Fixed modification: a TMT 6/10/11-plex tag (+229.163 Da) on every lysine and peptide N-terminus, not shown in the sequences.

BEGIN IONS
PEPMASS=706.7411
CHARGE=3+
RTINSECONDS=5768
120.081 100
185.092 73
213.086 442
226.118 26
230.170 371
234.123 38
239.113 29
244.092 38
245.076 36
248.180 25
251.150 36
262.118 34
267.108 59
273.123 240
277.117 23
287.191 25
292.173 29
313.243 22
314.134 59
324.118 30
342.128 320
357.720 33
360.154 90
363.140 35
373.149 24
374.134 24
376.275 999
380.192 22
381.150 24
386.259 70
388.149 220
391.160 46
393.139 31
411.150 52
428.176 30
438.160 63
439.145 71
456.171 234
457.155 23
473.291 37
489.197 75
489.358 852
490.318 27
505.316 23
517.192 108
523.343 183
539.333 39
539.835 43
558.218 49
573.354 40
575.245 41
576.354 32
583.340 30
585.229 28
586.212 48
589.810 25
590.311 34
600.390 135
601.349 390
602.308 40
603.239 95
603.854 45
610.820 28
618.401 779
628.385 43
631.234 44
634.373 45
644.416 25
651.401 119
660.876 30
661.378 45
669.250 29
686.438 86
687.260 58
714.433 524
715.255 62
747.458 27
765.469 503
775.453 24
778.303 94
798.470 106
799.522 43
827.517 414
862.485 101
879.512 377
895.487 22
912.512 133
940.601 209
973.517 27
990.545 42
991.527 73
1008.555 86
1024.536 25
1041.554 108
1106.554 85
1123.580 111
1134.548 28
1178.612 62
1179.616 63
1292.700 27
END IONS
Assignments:
120.081 immonium F
230.170 intact tag
287.191 b1
363.140 int. HEN-H2O
373.149 int. ENF-H2O
376.275 y1
380.192 int. IHE
381.150 int. HEN
386.259 b2
391.160 int. ENF
473.291 b3
523.343 y2
539.333 b8 2+
539.835 b8 2+ isotope
573.354 a4
583.340 b4-H2O
589.810 y7 2+
590.311 y7 2+ isotope
601.349 b4
603.854 b9 2+
634.373 y3-NH3
651.401 y3
660.876 b10 2+
661.378 b10 2+ isotope
686.438 a5
714.433 b5
798.470 y4
799.522 a6
827.517 b6
895.487 y5-NH3
912.512 y5
940.601 b7
1024.536 y6-NH3
1041.554 y6
1178.612 y7
1179.616 y7 isotope
ID: GVSQLIIHENFQFK
Assignment confidence: very strong, 99%
Molecular formula: C93[13C]8H158N22[15N]2O25 | Protein: Peptidase S1 domain-containing protein (CG9645, Q8ING0) | Protein positions: 352-365 | Species: Drosophila melanogaster | Observed mass: 2117.201 Da

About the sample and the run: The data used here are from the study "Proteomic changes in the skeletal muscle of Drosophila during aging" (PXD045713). The sample was sourced from Drosophila melanogaster. Sample details: run type: fraction series; strain: w1118; material: thorax (skeletal muscle), male; mixed conditions: age 1 week and 8 weeks; fraction: 5. The enzyme used for digestion was trypsin. Run on Orbitrap Fusion, fragmented with HCD.